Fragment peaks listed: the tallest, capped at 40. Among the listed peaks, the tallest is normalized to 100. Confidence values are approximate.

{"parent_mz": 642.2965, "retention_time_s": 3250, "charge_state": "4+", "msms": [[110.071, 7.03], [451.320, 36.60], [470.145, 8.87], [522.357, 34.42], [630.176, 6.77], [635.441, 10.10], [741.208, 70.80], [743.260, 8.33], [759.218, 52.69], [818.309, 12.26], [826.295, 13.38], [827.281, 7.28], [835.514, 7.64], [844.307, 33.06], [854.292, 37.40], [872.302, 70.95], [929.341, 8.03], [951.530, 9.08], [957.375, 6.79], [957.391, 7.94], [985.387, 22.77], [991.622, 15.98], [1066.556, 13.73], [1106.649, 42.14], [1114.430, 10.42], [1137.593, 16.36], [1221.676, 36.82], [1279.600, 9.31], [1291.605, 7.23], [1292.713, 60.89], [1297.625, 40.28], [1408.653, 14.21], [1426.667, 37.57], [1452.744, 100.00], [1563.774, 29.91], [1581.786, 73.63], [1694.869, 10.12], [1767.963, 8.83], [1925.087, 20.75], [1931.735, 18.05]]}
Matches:
1. EC[Carbamidomethyl]C[Carbamidomethyl]HGDLLEC[Carbamidomethyl]ADDRAELAK[TMTpro] (99%)
Formula: C97[13C]7H169N29[15N]2O38S3; Precursor mass error: -0.5 ppm; Cleavages seen: 12 of 18; Protein: Albumin (Alb, P02770); Location: 268-286; Protein's organism: Rattus norvegicus; Neutral mass: 2565.157 Da
Ion assignments: y10 = 1452.744 | y11 = 1581.786 | b7 = 872.302 | b6-H2O = 741.208 | y9 = 1292.713 | b6 = 759.218 | y7 = 1106.649 | b7-H2O = 854.292 | y8 = 1221.676 | y1 = 451.320 | y2 = 522.357 | a7 = 844.307 | y11-H2O = 1563.774 | b8 = 985.387 | b16 = 1931.735 | y6 = 991.622 | b9 = 1114.430 | y12 = 1694.869 | y3 = 635.441 | int(C[Carbamidomethyl]HGD) = 470.145 | a8 = 957.391 | y5 = 835.514 | imm(H) = 110.071

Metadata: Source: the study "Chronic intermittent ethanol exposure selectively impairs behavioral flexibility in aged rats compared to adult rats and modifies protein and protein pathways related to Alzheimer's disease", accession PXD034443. Sample organism: Rattus norvegicus. Experimental condition: material: hippocampus; time: young adult (8 weeks old at start); tmt mix: ethanol gavage and water gavage rats; fraction: 1. Proteins were proteolysed with trypsin. Instrument = Q Exactive HF.